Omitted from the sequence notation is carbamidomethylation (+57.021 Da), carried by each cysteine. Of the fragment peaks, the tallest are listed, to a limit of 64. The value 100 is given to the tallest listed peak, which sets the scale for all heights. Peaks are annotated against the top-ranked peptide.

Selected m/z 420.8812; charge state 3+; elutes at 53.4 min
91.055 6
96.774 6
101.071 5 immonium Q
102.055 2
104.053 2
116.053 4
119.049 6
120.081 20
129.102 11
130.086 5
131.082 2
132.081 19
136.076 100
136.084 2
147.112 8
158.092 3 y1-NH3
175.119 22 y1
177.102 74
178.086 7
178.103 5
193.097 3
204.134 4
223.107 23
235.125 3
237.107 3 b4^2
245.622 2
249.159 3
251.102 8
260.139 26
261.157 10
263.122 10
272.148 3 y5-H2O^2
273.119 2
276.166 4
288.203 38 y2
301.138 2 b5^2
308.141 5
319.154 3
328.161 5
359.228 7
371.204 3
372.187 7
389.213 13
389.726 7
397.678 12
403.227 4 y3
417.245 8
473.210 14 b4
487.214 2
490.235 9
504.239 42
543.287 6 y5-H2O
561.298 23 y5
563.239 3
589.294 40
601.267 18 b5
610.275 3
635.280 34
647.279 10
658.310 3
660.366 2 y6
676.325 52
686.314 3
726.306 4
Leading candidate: SRNDQVGTDLR [99%]
Modifications: none
Formula: C49H85N19O20
Monoisotopic mass: 1259.6218 Da
Mass error: -0.0 ppm
Cleavages seen: 6 of 10
Stretches of unproven order: S1-D4, G7-T8

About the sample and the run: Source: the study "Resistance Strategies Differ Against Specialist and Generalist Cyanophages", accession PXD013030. Sample details: organism: Synechococcus; treatment: cyanophage infection. The peptides result from digestion with trypsin. Recorded with HCD fragmentation (instrument: Q Exactive).